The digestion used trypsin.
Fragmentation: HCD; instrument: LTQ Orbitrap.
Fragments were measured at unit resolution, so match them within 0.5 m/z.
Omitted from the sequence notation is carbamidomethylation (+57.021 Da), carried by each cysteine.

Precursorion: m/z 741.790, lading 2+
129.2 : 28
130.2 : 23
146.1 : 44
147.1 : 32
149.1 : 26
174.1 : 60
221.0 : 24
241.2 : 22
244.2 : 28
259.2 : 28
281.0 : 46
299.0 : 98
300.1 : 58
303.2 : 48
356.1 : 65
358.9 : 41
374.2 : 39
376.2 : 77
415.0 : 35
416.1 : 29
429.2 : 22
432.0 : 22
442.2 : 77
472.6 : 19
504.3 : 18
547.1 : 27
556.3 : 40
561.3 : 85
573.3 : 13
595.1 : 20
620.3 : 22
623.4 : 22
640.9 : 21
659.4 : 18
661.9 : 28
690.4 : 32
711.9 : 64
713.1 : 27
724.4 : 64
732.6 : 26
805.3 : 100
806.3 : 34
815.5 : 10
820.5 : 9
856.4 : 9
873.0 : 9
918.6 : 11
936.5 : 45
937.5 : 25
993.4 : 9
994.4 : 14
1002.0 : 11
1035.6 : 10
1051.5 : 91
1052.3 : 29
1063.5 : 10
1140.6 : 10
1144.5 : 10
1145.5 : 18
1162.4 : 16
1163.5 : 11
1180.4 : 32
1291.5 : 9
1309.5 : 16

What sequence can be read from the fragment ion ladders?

The neutral mass of the precursor (m/z 741.790, 2+) is 1481.565 Da.

y ladder from the C-terminus, baseline water + proton = 19.018:
y1 147.1: +128.1 = K/Q
y3 376.2: +229.1 = a gap that fits D + N, or K/Q + T (order open)
y4 504.3: +128.1 = K/Q
y5 561.3: +57.0 = G
y6 690.4: +129.1 = E
y7 805.3: +114.9 = D
y8 936.5: +131.2 = M
y9 1051.5: +115.0 = D
y10 1180.4: +128.9 = E
y11 1309.5: +129.1 = E
End of the y ladder to MH+: 173.1 = a gap, left open

Reading the b ions from the N-terminus, with a proton (1.007) as the start:
b 174.1: +173.1 = a gap, left open
b 303.2: +129.1 = E
b 547.1: +243.9 = a gap that fits D + E, or F + P, or L/I + M, or M(+15.99) + P (order open)

So far the sequence reads [173.1 Da]EEDMDEG(K/Q)[229.1 Da](K/Q), with masses in place of the unread parts.

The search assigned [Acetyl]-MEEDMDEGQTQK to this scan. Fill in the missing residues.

173.1: [Acetyl]-M, 173.051 by calculation
229.1: TQ, 229.106 by calculation
Peptide mass: 1481.565 Da (calculated).

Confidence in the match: confident, 99%
Ion assignments: 129.2 = y(1)-18; 146.1 = a(1); 147.1 = y(1); 174.1 = b(1); 303.2 = b(2); 376.2 = y(3); 504.3 = y(4); 547.1 = b(4); 561.3 = y(5); 690.4 = y(6); 805.3 = y(7); 806.3 = y(7) 13C; 936.5 = y(8); 937.5 = y(8) 13C; 1051.5 = y(9); 1052.3 = y(9) 13C; 1180.4 = y(10); 1291.5 = y(11)-18; 1309.5 = y(11)